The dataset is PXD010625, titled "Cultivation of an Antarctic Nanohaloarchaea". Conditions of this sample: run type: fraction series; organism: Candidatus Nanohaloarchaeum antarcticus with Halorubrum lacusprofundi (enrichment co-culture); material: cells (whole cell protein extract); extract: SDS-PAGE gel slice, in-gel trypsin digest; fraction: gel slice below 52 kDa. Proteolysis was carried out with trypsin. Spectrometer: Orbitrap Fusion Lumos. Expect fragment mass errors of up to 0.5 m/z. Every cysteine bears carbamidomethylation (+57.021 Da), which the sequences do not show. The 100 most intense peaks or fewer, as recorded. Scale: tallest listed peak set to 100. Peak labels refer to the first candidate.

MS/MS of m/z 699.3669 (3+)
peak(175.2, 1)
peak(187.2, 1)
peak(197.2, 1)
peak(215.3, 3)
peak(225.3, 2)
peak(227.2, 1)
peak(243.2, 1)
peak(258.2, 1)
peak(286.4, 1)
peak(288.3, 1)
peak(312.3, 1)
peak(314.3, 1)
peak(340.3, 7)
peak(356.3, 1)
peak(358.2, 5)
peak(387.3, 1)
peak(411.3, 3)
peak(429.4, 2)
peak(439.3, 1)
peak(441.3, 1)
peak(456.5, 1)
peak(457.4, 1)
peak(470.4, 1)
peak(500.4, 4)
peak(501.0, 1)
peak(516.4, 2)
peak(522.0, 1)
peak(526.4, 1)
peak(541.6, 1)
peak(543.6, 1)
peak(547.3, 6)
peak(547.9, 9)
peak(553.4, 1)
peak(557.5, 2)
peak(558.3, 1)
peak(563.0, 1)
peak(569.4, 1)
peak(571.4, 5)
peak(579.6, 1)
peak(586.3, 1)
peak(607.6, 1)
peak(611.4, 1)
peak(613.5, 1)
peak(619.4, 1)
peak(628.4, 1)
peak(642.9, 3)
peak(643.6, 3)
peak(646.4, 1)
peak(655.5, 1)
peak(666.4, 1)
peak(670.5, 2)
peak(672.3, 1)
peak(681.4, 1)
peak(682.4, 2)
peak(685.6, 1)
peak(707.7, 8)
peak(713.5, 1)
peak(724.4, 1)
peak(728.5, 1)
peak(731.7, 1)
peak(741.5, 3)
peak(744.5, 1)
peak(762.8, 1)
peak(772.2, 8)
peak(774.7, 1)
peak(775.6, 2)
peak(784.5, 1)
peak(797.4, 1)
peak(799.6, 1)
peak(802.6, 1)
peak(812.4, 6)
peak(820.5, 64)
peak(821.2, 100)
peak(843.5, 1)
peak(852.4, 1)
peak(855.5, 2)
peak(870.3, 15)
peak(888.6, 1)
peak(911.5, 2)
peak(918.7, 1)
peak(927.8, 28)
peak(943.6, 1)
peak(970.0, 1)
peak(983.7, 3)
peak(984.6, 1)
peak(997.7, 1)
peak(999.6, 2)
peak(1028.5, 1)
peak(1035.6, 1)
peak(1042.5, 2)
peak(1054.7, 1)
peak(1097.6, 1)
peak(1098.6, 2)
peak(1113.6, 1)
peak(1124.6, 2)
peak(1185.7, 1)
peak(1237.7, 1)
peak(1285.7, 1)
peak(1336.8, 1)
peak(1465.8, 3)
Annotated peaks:
- 820.5: y14^2
- 927.8: y16^2
- 870.3: y15^2
- 772.2: y13^2
- 707.7: y12^2
- 340.3: b3-H2O
- 547.3: y14^3
- 812.4: b7
- 358.2: b3
- 500.4: y8^2
- 215.3: a2
- 642.9: y11^2
- 225.3: b2-H2O
Call: ELDVPEEAVDRVVELVER (secure)
PTMs: none; Elemental formula: C90H150N24O33; Precursor mass error: -0.4 ppm; Cleavages seen: 7 of 17; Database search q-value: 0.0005